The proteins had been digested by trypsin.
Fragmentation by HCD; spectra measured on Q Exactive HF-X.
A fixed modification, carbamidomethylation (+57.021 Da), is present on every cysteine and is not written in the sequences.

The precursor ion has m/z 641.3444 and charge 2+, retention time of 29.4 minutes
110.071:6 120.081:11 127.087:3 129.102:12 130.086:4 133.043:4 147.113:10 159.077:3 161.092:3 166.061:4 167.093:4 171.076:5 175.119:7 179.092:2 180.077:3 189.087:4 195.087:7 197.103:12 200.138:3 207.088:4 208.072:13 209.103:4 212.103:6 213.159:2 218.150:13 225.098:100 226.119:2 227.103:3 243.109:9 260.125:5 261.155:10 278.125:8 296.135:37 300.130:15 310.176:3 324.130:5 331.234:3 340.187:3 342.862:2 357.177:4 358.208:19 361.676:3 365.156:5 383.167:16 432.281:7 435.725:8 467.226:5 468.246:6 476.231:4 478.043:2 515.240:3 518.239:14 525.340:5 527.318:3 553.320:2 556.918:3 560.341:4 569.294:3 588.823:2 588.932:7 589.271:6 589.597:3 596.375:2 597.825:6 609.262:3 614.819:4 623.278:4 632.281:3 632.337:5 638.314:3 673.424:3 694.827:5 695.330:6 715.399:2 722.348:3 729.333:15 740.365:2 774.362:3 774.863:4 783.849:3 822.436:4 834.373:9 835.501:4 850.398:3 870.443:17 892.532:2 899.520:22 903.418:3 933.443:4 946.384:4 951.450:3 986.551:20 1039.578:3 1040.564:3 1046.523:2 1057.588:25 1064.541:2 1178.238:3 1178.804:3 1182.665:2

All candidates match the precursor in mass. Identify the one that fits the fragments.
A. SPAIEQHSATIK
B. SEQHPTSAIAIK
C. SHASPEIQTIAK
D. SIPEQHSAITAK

C - SHASPEIQTIAK.

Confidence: high
What each peak is: 110.071 [imm. H]; 129.102 [y1-H2O]; 130.086 [y1-NH3]; 147.113 [y1]; 159.077 [internal AS]; 197.103 [a2]; 200.138 [y2-H2O]; 207.088 [b2-H2O]; 209.103 [internal HA]; 218.150 [y2]; 225.098 [b2]; 227.103 [internal PE]; 278.125 [b3-H2O]; 296.135 [b3]; 331.234 [y3]; 340.187 [internal PEI]; 361.676 [b7 2+]; 365.156 [b4-H2O]; 383.167 [b4]; 432.281 [y4]; 467.226 [b9-H2O 2+]; 468.246 [internal PEIQ]; 476.231 [b9 2+]; 560.341 [y5]; 569.294 [internal PEIQT]; 588.823 [y11-H2O 2+]; 597.825 [y11 2+]; 609.262 [b6]; 632.337 [precursor-H2O 2+]; 673.424 [y6]; 722.348 [b7]; 850.398 [b8]; 899.520 [y8]; 933.443 [b9-H2O]; 951.450 [b9]; 986.551 [y9]; 1039.578 [y10-H2O]; 1040.564 [y10-NH3]; 1046.523 [b10-H2O]; 1057.588 [y10]; 1064.541 [b10]